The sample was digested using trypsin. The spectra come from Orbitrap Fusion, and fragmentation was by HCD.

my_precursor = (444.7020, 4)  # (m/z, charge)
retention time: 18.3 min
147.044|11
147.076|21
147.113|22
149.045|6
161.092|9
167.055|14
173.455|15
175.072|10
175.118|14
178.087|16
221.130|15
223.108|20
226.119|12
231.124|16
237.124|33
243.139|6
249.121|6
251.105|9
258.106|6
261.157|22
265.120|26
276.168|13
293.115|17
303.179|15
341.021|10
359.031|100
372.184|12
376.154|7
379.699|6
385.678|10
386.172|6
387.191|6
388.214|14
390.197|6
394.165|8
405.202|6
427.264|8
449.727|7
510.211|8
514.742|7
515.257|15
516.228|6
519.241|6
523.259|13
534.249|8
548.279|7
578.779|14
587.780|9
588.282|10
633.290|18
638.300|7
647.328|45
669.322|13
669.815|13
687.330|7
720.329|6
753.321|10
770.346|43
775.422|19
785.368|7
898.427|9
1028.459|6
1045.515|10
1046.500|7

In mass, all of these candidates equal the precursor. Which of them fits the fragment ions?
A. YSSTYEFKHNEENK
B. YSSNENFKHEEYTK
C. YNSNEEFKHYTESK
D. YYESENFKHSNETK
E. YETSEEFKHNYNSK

YSSTYEFKHNEENK, choice A. Matched b and y ion counts: 14 for A, 4 for B, 2 for C, 2 for D and 3 for E.

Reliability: 0.99
Annotated peaks: 147.113: y1, 261.157: y2, 390.197: y3, 519.241: y4, 633.290: y5, 770.346: y6, 385.678: y6²⁺, 898.427: y7, 449.727: y7²⁺, 1045.515: y8, 523.259: y8²⁺, 587.780: y9²⁺, 669.322: y10²⁺, 251.105: b2, 372.184: y3-H2O, 753.321: y6-NH3, 514.742: y8-NH3²⁺, 578.779: y9-H2O²⁺, 223.108: a2, 376.154: internal-TYE-H2O, 394.165: internal-TYE, 588.282: y9²⁺+i